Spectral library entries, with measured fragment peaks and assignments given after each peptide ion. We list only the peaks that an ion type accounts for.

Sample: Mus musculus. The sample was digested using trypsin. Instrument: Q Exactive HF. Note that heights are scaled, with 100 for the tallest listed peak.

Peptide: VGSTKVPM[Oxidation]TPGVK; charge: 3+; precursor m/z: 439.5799
129.1023 100 a(2)
147.1135 23 y(1)
157.0967 9 b(2)
246.1830 7 y(2)
254.1485 11 int(PGV)
400.2532 37 y(4)
445.2766 5 a(5)
455.2602 12 b(5)-H2O
473.2703 15 b(5)
483.2891 6 y(5)-H2O
501.3079 9 y(5)
681.3937 28 y(7)-CH4SO
745.3937 34 y(7)
844.4548 6 y(8)
Match confidence: very high, 99%

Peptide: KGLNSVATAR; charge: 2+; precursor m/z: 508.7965
72.0811 4 immonium V
74.0605 3 immonium T
84.0800 100 immonium K-NH3
86.0967 19 immonium L/I
112.0874 3 immonium R-NH3
158.0919 5 y(1)-NH3
168.1133 4 b(2)-H2O
169.0957 6 b(2)-NH3
175.1184 25 y(1)
186.1228 6 b(2)
229.1269 4 y(2)-NH3
271.2142 3 a(3)
281.1960 4 b(3)-H2O
299.2064 5 b(3)
301.1487 2 int(NSV)
330.1774 2 y(3)-NH3
372.1840 3 int(GLNS)
396.2260 3 b(4)-NH3
418.2429 11 y(4)
604.3380 14 y(6)
718.3809 12 y(7)
888.4848 16 y(9)
Match confidence: very high, 99%